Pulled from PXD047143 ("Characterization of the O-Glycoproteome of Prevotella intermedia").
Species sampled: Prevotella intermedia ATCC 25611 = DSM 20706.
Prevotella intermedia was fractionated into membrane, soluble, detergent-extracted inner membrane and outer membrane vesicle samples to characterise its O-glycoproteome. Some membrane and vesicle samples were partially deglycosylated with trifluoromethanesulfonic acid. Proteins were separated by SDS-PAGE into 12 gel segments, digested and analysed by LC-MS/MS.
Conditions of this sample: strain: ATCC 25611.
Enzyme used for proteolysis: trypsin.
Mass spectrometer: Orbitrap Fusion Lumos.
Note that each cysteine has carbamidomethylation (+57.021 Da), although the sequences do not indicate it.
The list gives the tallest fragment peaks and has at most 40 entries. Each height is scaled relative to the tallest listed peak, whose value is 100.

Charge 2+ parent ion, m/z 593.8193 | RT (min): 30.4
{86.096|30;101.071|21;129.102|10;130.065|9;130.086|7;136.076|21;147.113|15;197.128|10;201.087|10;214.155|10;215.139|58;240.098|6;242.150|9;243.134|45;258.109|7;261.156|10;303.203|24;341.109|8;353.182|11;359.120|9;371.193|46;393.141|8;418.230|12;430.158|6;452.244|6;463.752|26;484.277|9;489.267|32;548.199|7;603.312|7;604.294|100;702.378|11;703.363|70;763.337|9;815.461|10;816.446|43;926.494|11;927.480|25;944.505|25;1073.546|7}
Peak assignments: y6 (604.294); y7 (703.363); a2 (215.139); b3 (371.193); b2 (243.134); y8 (816.446); y5 (489.267); imm. L/I (86.096); y9-H2O^2 (463.752); y9 (944.505); y9-NH3 (927.480); y3 (303.203); imm. Q (101.071); y1 (147.113); y4 (418.230); y9-H2O (926.494); b3-H2O (353.182); internal QL-CO (214.155); y1-H2O (129.102); internal QL (242.150); b4 (484.277); internal N[+0.9840]ADG (359.120); y1-NH3 (130.086); y10 (1073.546); internal EQ (258.109); internal EQ-H2O (240.098)
Proposed peptide: LEQLVN[+0.9840]ADGVK (0.99)
Modifications: deamidation on N6
Formula: C51H87N13O19
Theoretical neutral mass: 1185.6241 Da
Error: -0.1 ppm
Explained intensity: 83%
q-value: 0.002
Measured neutral mass: 1185.624 Da
Order not shown by the fragments: G9-V10